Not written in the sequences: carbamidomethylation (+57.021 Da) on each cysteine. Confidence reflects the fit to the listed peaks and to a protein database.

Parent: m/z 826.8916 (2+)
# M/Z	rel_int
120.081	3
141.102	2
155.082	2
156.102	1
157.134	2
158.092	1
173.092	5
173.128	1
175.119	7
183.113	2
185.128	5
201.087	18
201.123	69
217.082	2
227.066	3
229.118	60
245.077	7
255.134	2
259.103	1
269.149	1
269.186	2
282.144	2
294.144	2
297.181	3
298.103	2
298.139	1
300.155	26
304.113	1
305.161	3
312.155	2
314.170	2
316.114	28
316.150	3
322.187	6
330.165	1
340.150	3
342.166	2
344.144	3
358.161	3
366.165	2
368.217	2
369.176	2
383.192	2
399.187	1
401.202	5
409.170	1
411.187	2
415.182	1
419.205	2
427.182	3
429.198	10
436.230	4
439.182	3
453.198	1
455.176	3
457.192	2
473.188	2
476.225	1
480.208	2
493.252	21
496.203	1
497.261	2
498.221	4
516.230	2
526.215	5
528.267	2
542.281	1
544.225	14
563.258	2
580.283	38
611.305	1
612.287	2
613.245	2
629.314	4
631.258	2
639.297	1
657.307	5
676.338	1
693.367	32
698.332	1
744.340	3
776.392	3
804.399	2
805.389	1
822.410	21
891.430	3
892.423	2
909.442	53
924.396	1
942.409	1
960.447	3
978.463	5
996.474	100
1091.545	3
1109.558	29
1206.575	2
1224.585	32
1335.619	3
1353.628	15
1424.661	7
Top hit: DLAEDLSSELSGNFR (prob. 0.99)
Modifications: none
Molecular formula: C69H109N19O28
Calculated mass: 1651.7689 Da
Matched intensity: 90%
From protein: Annexin (anxa4, A0A8C4E9A3)
Protein positions: 72-86
Protein's organism: Dicentrarchus labrax
Residues the ladder does not order: D1-L2
Fragment annotation:
175.119: y1
322.187: y2
436.230: y3
493.252: y4
580.283: y5
693.367: y6
822.410: y7
909.442: y8
996.474: y9
1109.558: y10
1224.585: y11
1353.628: y12
1424.661: y13
229.118: b2
300.155: b3
429.198: b4
544.225: b5
657.307: b6
744.340: b7
158.092: y1-NH3
305.161: y2-NH3
419.205: y3-NH3
476.225: y4-NH3
563.258: y5-NH3
676.338: y6-NH3
804.399: y7-H2O
805.389: y7-NH3
891.430: y8-H2O
892.423: y8-NH3
978.463: y9-H2O
1091.545: y10-H2O
1206.575: y11-H2O
1335.619: y12-H2O
282.144: b3-H2O
411.187: b4-H2O
526.215: b5-H2O
639.297: b6-H2O
942.409: b9-H2O
201.123: a2
401.202: a4
516.230: a5
629.314: a6
157.134: int(LA-CO)
173.092: int(AE-CO)
185.128: int(LA)
201.087: int(AE)
217.082: int(SE)
227.066: int(ED-H2O)
245.077: int(ED)
259.103: int(SGN)
298.103: int(AED-H2O)
298.139: int(DLS-H2O)
304.113: int(SSE)
312.155: int(SEL-H2O)
314.170: int(LAE)
316.114: int(AED)
316.150: int(DLS)
330.165: int(SEL)
340.150: int(EDL-H2O)
358.161: int(EDL)
120.081: imm F

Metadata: Species sampled: Dicentrarchus labrax. The sample: material: liver; time: 85 days of feeding. Digestion enzyme: trypsin. Mass spectrometer: Q Exactive.